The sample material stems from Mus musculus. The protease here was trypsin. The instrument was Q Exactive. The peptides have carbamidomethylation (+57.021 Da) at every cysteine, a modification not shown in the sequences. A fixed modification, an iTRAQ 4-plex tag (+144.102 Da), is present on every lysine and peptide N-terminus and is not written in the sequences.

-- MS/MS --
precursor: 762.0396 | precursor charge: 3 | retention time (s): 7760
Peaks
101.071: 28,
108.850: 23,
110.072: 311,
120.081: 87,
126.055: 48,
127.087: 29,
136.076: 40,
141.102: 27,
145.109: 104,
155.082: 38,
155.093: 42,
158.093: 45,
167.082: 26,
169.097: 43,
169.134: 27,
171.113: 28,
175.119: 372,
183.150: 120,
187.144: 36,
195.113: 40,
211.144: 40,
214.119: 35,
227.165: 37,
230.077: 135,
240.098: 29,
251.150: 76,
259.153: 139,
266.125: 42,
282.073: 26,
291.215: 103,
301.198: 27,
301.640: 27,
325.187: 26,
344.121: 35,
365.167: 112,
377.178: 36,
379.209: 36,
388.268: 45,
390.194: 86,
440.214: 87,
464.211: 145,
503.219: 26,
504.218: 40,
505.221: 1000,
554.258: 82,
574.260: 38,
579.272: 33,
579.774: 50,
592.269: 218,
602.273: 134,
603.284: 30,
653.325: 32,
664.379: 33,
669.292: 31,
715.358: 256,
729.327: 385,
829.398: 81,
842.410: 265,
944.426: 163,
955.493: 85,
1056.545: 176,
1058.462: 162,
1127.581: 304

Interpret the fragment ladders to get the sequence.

Precursor neutral mass is 2283.097 Da (m/z 762.0396, charge state 3+).

Here is the y series, read from the C-terminus and starting from water plus a proton (19.018):
y1 175.119: +156.101 = R
y3 377.178: +202.059 = a gap that fits A + M, or D + S (order open)
y4 464.211: +87.033 = S
y5 592.269: +128.058 = Q
y6 729.327: +137.058 = H
y7 842.410: +113.083 = L/I
y8 955.493: +113.083 = L/I
y9 1056.545: +101.052 = T
y10 1127.581: +71.036 = A
From the end of the y ladder to the whole peptide (MH+): 1156.52 = a stretch of undetermined residues

Here is the b series, read from the N-terminus and starting from a proton (1.007):
b1 259.153: +258.146 = N with the terminal +144.10
b2 390.194: +131.041 = M
b3 505.221: +115.027 = D
b4 602.273: +97.052 = P
b5 715.358: +113.085 = L/I
b6 829.398: +114.040 = N
b7 944.426: +115.028 = D
b8 1058.462: +114.036 = N

From b 1058.462, y 1127.581 and the neutral mass: 99.07 = V

What the steps support is NMDPLNDNVATLLHQS<202.059>R; they leave the rest open. L = Leu or Ile.

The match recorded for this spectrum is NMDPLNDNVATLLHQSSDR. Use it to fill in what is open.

202.059 Da is SD, whose residues add up to 202.059.
Its calculated mass is 2283.104 Da, and the precursor gives 2283.097.

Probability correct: 0.99
Annotated peaks:
mz,ion
101.071,immonium Q
110.072,immonium H
145.109,intact tag
158.093,y1-NH3
171.113,int(VA)
175.119,y1
183.150,int(PL-CO)
211.144,int(PL)
214.119,int(NV)
230.077,int(ND)
251.150,int(LH)
259.153,b1
266.125,int(HQ)
325.187,int(PLN)
344.121,int(NDN)
365.167,y6++
377.178,y3
379.209,int(LHQ)
390.194,b2
440.214,int(DPLN)
464.211,y4
505.221,b3
554.258,int(PLNDN)
574.260,y5-H2O
592.269,y5
602.273,b4
653.325,int(PLNDNV)
715.358,b5
729.327,y6
829.398,b6
842.410,y7
944.426,b7
955.493,y8
1056.545,y9
1058.462,b8
1127.581,y10